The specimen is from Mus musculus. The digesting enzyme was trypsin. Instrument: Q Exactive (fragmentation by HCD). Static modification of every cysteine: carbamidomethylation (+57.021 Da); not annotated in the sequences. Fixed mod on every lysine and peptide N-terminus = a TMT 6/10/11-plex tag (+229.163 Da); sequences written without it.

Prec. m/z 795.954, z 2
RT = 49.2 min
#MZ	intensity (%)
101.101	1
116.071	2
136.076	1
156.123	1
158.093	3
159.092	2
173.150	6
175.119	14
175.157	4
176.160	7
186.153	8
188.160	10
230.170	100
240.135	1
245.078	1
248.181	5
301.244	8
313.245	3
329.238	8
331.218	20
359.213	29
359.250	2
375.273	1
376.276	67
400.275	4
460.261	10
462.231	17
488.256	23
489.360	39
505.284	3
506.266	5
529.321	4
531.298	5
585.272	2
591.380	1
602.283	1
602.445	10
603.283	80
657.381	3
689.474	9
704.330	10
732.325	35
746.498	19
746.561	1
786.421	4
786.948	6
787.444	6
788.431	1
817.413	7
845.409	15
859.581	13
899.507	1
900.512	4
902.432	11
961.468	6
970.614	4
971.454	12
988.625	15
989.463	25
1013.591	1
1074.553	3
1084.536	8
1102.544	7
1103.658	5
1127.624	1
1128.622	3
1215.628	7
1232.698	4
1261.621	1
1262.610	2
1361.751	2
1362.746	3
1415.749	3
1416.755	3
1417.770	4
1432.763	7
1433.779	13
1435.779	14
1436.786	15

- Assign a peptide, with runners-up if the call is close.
  EEDELGSILK (confidence 99%)

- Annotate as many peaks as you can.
  376.276 y1+ | 489.360 y2+ | 602.445 y3+ | 689.474 y4+ | 746.498 y5+ | 859.581 y6+ | 988.625 y7+ | 1103.658 y8+ | 1232.698 y9+ | 359.213 b1+ | 488.256 b2+ | 603.283 b3+ | 732.325 b4+ | 845.409 b5+ | 902.432 b6+ | 989.463 b7+ | 1102.544 b8+ | 1215.628 b9+ | 359.250 y1-NH3+ | 970.614 y7-H2O+ | 585.272 b3-H2O+ | 971.454 b7-H2O+ | 1084.536 b8-H2O+ | 331.218 a1+ | 460.261 a2+ | 704.330 a4+ | 817.413 a5+ | 961.468 a7+ | 1074.553 a8+ | 786.948 prec-H2O++ | 787.444 prec-NH3++ | 245.078 internal ED | 230.170 cleaved tag

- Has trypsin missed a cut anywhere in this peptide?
  No site was missed.